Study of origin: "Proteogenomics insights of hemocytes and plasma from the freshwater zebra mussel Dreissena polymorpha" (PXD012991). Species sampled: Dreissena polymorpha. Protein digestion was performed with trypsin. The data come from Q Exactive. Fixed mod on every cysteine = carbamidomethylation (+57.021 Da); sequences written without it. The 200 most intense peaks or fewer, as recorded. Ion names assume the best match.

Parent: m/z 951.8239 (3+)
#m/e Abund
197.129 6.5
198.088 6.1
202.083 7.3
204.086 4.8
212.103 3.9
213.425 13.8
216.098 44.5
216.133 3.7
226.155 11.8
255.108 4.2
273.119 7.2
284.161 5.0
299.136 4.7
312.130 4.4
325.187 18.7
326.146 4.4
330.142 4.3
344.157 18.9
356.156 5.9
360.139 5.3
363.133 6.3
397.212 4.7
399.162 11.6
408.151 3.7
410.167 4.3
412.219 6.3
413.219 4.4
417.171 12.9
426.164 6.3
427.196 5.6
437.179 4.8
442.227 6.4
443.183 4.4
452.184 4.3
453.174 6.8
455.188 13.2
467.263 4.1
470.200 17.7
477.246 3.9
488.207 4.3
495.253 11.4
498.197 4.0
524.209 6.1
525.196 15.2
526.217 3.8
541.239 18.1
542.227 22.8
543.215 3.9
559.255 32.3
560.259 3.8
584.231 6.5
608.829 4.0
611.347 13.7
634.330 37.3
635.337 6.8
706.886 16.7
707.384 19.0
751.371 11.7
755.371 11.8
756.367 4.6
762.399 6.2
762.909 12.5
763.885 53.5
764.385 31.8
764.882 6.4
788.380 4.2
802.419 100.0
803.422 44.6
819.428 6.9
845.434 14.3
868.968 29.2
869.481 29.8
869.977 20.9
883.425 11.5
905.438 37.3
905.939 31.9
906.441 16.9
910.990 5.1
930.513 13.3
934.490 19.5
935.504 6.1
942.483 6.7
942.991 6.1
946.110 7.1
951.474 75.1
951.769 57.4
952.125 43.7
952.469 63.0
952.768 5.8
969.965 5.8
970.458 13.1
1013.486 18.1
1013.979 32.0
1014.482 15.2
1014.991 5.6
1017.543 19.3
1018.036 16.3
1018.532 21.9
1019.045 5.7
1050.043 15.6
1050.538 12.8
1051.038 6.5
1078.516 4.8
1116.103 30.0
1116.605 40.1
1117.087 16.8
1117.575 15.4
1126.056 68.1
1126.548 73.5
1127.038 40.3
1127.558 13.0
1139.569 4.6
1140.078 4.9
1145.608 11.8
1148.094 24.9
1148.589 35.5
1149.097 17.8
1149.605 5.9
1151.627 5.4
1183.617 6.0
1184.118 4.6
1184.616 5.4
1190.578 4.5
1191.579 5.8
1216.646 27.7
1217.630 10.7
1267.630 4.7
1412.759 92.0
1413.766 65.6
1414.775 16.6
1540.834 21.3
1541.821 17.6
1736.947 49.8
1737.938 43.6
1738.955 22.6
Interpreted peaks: 634.330 is y6, 802.419 is y8, 930.513 is y9, 1017.543 is y10, 1145.608 is y11, 1216.646 is y12, 608.829 is y12 2+, 1412.759 is y14, 706.886 is y14 2+, 1540.834 is y15, 1736.947 is y17, 868.968 is y17 2+, 942.483 is y18 2+, 1050.043 is y20 2+, 1148.094 is y22 2+, 1183.617 is y23 2+, 216.098 is b2, 330.142 is b3, 417.171 is b4, 488.207 is b5, 559.255 is b6, 755.371 is b8, 970.458 is b10, 762.399 is y15-NH3 2+, 1018.036 is y20-CH4SO 2+, 1116.103 is y22-CH4SO 2+, 1139.569 is y22-NH3 2+, 198.088 is b2-H2O, 312.130 is b3-H2O, 399.162 is b4-H2O, 470.200 is b5-H2O, 541.239 is b6-H2O, 542.227 is b6-NH3, 197.129 is internal-PV, 202.083 is internal-NS, 216.133 is internal-SK, 226.155 is internal-KP, 255.108 is internal-NSA-H2O, 273.119 is internal-NSA, 284.161 is internal-PVS, 325.187 is internal-PVQ, 344.157 is internal-NSAA, 363.133 is internal-SQM[Oxidation], 412.219 is internal-PVSQ, 611.347 is internal-PVAQSK, 560.259 is b6 isotope, 635.337 is y6 isotope, 707.384 is y14 2+ isotope, 803.422 is y8 isotope, 942.991 is y18 2+ isotope, 1018.532 is y20-CH4SO 2+ isotope, 1050.538 is y20 2+ isotope, 1051.038 is y20 2+ 2nd isotope, 1116.605 is y22-CH4SO 2+ isotope, 1140.078 is y22-NH3 2+ isotope, 1148.589 is y22 2+ isotope, 1149.097 is y22 2+ 2nd isotope, 1149.605 is y22 2+ 3rd isotope, 1184.118 is y23 2+ isotope, 1184.616 is y23 2+ 2nd isotope, 1413.766 is y14 isotope, 1414.775 is y14 2nd isotope, 1737.938 is y17 isotope, 1738.955 is y17 2nd isotope
Potential peptides:
* NTNSAAPVSQM[Oxidation]PVQPVAQSKPAPGFGTR - 90%
Modified residues: oxidation on M11
Theoretical neutral mass: 2852.4239 Da
Precursor mass error: +9.1 ppm
Backbone bonds with an ion: 16 of 27
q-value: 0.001
Protein match: Ras GTPase-activating protein-binding protein 2 (DPMN_027039, A0A9D4LUI1)
Species: Dreissena polymorpha